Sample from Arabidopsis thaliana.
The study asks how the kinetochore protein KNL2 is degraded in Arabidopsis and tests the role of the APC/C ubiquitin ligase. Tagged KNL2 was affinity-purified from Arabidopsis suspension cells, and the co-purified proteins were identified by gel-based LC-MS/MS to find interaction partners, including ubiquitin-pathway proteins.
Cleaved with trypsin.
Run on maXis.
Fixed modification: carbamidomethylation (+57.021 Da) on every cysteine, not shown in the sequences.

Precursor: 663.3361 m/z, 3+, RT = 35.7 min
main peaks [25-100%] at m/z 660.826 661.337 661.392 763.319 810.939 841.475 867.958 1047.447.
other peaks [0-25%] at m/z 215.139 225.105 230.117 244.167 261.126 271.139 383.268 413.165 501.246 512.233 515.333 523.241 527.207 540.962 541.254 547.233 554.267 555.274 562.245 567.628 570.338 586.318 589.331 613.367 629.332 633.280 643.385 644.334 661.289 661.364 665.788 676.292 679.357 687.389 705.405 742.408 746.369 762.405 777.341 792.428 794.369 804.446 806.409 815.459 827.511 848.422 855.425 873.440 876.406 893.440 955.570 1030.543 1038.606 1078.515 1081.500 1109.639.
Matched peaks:
  562.245 y5
  676.292 y6
  763.319 y7
  876.406 y8
  586.318 b6
  742.408 b8
  841.475 b9
  855.425 b18-H2O++
Call: KASLADVGVVGDLSNEDGNK
Confidence in the match: probable
Modifications: none; Chemical formula: C82H138N24O33; Theoretical neutral mass: 1986.9858 Da; Explained intensity: 15%; Bonds covered: 7 of 19; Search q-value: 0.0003; Observed mass: 1986.986 Da; Stretches of unproven order: K1-D6, V7-G8, V10-D12, E16-K20